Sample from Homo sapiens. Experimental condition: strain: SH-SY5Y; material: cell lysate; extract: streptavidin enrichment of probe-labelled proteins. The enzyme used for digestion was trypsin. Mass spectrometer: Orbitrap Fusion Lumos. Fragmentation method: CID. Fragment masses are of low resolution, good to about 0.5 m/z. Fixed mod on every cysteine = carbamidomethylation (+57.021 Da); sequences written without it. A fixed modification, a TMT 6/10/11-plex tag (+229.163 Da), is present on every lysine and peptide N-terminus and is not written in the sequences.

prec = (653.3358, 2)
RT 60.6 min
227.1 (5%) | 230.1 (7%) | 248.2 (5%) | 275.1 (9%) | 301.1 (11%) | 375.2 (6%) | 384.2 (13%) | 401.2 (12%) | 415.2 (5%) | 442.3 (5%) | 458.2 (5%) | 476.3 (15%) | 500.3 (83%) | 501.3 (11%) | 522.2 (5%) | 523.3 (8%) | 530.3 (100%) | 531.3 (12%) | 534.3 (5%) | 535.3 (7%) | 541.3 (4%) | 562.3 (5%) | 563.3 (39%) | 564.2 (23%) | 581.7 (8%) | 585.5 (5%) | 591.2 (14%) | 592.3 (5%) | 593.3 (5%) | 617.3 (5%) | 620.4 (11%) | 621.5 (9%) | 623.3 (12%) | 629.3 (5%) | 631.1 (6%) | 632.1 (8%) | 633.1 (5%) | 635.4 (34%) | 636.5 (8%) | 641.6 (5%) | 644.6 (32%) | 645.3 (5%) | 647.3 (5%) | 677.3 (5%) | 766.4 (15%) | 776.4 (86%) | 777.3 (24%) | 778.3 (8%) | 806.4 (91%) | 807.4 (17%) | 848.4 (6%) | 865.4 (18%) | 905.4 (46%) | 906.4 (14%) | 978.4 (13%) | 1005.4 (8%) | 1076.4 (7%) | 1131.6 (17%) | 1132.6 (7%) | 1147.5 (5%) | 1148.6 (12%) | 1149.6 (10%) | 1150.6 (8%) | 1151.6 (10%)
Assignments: 401.2 is y3 +PER | 500.3 is y4 +V | 629.3 is y5 +E | 776.4 is y6 +F | 1005.4 is y8 +ND | 301.1 is b1 +A | 415.2 is b2 +N | 530.3 is b3 +D | 677.3 is b4 +F | 806.4 is b5 +E | 905.4 is b6 +V | 1131.6 is b8 +PE | 384.2 is y3-NH3 | 644.6 is precursor-H2O 2+ | 501.3 is y4 13C | 531.3 is b3 13C | 777.3 is y6 13C | 807.4 is b5 13C | 906.4 is b6 13C | 1132.6 is b8 13C
Interpretation: ANDFEVPER (99%)
Modified residues: only the fixed ones; Chemical formula: C54[13C]4H89N14[15N]O19; Calculated monoisotopic mass: 1304.6564 Da; Precursor error: +0.5 ppm; Intensity explained: 59%; Cleavages seen: 7 of 8; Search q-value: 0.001; Protein: Prospero homeobox protein 1 (PROX1, Q92786); Measured neutral mass: 1304.657 Da